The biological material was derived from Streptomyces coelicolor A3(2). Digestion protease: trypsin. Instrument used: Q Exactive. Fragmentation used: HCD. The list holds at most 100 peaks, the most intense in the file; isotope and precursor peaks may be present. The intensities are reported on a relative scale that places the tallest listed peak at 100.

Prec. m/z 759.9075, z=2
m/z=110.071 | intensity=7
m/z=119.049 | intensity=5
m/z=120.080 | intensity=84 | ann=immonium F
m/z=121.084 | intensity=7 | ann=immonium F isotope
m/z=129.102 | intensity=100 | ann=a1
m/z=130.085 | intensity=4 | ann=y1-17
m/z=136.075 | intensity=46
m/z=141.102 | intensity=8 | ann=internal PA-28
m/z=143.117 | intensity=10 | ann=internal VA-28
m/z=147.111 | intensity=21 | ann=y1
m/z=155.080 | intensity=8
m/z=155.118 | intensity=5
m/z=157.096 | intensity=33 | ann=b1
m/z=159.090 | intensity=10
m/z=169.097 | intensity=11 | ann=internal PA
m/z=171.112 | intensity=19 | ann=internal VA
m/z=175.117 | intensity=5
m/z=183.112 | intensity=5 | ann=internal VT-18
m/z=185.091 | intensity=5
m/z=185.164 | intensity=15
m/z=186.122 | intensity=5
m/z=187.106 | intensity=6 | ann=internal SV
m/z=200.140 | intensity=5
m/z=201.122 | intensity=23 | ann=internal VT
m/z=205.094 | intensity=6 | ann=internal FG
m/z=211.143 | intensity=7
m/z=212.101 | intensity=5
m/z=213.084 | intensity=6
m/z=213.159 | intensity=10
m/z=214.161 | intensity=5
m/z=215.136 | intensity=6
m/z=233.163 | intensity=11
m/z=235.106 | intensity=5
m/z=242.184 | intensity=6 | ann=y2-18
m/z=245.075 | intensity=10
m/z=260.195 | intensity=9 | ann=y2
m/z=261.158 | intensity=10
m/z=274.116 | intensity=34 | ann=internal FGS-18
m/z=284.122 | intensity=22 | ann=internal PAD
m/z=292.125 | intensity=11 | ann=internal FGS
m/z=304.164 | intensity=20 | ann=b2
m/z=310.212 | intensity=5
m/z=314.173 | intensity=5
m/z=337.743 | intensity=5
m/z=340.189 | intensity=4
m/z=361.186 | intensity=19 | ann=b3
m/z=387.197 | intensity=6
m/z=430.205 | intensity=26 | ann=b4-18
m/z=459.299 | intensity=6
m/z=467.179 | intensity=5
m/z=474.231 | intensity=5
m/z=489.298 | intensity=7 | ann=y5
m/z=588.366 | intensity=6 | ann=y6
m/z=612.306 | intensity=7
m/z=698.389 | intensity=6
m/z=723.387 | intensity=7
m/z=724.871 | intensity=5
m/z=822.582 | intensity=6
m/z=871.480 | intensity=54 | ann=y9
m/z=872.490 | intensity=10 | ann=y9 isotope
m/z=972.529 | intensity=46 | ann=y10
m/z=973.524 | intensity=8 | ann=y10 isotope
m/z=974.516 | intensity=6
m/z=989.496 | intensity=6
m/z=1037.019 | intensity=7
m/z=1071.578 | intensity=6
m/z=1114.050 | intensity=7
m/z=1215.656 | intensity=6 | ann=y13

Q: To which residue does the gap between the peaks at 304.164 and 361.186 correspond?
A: Observed difference: 57.022. Matching residue: glycine (G). Residue mass: 57.021.

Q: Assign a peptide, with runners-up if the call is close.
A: (+43.01)-LFGSVTPADVASAIK
Confidence: 90%
Close rivals: none close